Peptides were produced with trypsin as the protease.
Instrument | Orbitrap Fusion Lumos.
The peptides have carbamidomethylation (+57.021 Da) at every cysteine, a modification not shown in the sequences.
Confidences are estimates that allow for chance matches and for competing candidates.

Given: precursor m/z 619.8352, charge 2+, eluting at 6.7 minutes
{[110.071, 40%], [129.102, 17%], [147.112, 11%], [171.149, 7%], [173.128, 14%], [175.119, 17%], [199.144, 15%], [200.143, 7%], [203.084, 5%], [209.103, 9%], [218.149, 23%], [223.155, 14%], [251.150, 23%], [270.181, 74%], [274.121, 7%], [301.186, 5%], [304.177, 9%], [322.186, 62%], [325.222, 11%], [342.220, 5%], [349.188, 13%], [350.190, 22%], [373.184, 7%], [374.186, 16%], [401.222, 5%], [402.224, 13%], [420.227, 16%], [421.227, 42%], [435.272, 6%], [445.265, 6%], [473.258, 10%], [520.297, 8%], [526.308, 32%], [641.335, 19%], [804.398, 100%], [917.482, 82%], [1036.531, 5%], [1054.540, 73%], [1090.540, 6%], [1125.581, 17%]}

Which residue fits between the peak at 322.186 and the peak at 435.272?
The difference is 113.086, which corresponds to leucine or isoleucine (L/I), residue mass 113.084.

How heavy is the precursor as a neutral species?
Taking the proton mass 1.00728 off the m/z and then multiplying by 2 gives 1237.656 Da.

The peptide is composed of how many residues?
Length: 10 residues.

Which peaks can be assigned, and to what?
175.119 y1, 526.308 y4, 641.335 y5, 804.398 y6, 917.482 y7, 1054.540 y8, 1125.581 y9, 322.186 b3, 435.272 b4, 1036.531 y8-H2O, 304.177 b3-H2O, 209.103 int(AH), 223.155 int(HL-CO), 251.150 int(HL), 110.071 imm. H

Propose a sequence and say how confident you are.
LAHLYDTLHR - confident

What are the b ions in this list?
b3 and b4.

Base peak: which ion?
The signal at m/z 804.398 corresponds to y6, namely the last 6 residues (YDTLHR), charge 1+.